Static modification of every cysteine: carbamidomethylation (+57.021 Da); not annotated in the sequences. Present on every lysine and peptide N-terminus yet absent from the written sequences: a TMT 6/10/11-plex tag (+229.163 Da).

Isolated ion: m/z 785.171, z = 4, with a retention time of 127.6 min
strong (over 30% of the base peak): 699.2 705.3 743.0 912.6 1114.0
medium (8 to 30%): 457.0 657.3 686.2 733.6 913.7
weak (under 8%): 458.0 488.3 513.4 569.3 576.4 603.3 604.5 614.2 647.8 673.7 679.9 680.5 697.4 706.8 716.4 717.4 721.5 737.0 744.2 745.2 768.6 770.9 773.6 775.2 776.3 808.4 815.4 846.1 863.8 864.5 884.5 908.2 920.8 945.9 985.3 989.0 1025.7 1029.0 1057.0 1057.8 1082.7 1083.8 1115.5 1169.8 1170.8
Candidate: ATPHLDGHHVVFGELESGLPVLDAIER [99%]
Modifications: only the fixed ones
Bonds covered: 8 of 26
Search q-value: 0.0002
Protein: peptidylprolyl isomerase (PAPYR_6944, A0ABQ8UJG5)
Location: 125-151
Stretches of unproven order: A1-D6, G7-L15, P20-V21, D23-R27
Fragment assignments: y8++ (457.0), y5+ (603.3), b16+++ (657.3), b17+++ (686.2), b18+++ (705.3), y6+ (716.4), y6+ isotope (717.4), b19+++ (743.0), b6+ (864.5), y8+ (912.6), y8+ isotope (913.7), b15++ (920.8), b16++ (985.3), b18++ (1057.0), y10+ (1082.7), y10+ isotope (1083.8), b19++ (1114.0)

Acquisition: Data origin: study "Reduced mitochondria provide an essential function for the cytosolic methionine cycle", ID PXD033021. Source organism: Paratrimastix pyriformis. Protein digestion was performed with trypsin. Recorded with CID fragmentation (instrument: Orbitrap Fusion). Low-resolution MS/MS; allow 0.5 m/z on fragment masses.